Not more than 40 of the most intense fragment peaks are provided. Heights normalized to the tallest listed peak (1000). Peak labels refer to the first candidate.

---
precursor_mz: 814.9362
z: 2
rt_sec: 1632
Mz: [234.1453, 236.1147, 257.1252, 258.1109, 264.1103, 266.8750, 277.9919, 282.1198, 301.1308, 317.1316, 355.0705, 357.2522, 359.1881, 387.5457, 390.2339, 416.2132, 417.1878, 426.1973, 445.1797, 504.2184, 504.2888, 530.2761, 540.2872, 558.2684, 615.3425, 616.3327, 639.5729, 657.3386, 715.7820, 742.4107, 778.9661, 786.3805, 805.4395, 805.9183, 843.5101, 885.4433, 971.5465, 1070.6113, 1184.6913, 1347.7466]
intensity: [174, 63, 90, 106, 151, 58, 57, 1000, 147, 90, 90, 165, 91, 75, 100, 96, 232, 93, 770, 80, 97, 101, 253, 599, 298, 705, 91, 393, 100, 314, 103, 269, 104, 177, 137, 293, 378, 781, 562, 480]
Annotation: 234.1453 = y2 | 390.2339 = y4 | 616.3327 = y6 | 1184.6913 = y11 | 1347.7466 = y12 | 282.1198 = b3 | 445.1797 = b4 | 558.2684 = b5 | 657.3386 = b6 | 786.3805 = b7 | 885.4433 = b8 | 264.1103 = b3-H2O | 417.1878 = a4 | 530.2761 = a5 | 301.1308 = int HY
Suggested sequence: SGHYIVEVKPQ[Deamidated]GVSK
Conf.: almost certain, 98%
Other candidates: -
Elemental formula: C73H117N19O23
Bonds covered: 9 of 14
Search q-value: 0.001
Protein's organism: Arabidopsis thaliana
Neutral mass: 1627.858 Da
Stretches of unproven order: S1-H3, P10-Q11, G12-V13, S14-K15

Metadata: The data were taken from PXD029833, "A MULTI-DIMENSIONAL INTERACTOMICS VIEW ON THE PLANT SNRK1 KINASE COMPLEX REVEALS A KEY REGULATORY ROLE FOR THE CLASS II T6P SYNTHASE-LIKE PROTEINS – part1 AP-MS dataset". The sample was taken from Arabidopsis thaliana. The digesting enzyme was trypsin.